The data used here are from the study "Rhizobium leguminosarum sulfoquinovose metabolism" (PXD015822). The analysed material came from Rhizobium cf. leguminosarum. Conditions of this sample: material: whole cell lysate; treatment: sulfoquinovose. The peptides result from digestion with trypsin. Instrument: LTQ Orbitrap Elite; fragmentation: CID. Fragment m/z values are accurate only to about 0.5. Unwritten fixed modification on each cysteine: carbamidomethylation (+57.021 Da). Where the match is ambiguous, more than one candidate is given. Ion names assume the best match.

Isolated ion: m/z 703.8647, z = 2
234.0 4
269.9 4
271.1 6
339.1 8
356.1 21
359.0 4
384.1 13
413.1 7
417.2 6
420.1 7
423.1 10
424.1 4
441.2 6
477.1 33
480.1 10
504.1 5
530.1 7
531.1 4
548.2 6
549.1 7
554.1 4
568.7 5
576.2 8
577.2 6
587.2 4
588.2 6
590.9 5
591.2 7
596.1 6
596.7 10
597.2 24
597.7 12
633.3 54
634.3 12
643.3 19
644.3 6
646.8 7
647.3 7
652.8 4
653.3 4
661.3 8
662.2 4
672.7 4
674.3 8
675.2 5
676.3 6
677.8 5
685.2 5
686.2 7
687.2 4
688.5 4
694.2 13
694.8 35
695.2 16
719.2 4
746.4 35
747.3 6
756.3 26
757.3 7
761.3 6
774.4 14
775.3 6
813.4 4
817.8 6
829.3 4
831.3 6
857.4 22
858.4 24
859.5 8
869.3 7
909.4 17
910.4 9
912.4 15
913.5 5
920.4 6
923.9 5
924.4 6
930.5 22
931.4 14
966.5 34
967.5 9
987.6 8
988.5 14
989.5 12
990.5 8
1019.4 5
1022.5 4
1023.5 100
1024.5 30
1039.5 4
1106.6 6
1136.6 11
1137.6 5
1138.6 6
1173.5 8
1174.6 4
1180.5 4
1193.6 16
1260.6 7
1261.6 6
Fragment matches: 234.0: y2 +SK | 420.1: y4 +GE | 477.1: y5 +G | 576.2: y6 +V | 633.3: y7 +G | 746.4: y8 +L | 909.4: y9 +Y | 966.5: y10 +G | 1023.5: y11 +G | 1136.6: y12 +L | 568.7: y12²⁺ | 1193.6: y13 +G | 597.2: y13²⁺ | 646.8: y14²⁺ +V | 271.1: b4 | 384.1: b5 +L | 441.2: b6 +G | 661.3: b8 +GY | 774.4: b9 +L | 831.3: b10 +G | 930.5: b11 +V | 987.6: b12 +G | 1173.5: b14 +GE | 1260.6: b15 +S | 423.1: b6-H2O | 480.1: b7-H2O | 643.3: b8-H2O | 756.3: b9-H2O | 813.4: b10-H2O | 912.4: b11-H2O | 356.1: a5 | 694.8: parent-H2O²⁺ | 634.3: y7 isotope | 644.3: b8-H2O isotope | 662.2: b8 isotope | 747.3: y8 isotope | 757.3: b9-H2O isotope | 775.3: b9 isotope | 910.4: y9 isotope | 913.5: b11-H2O isotope | 931.4: b11 isotope | 967.5: y10 isotope | 1024.5: y11 isotope | 1137.6: y12 isotope | 1174.6: b14 isotope | 1261.6: b15 isotope
Rank 1: GGVGLGGYLGVGGESK, probability 99%
Monoisotopic mass: 1405.7201 Da | Mass error: -3.8 ppm | Bonds covered: 13 of 15 | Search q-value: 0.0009 | Neutral mass: 1405.715 Da | Stretches of unproven order: G13-E14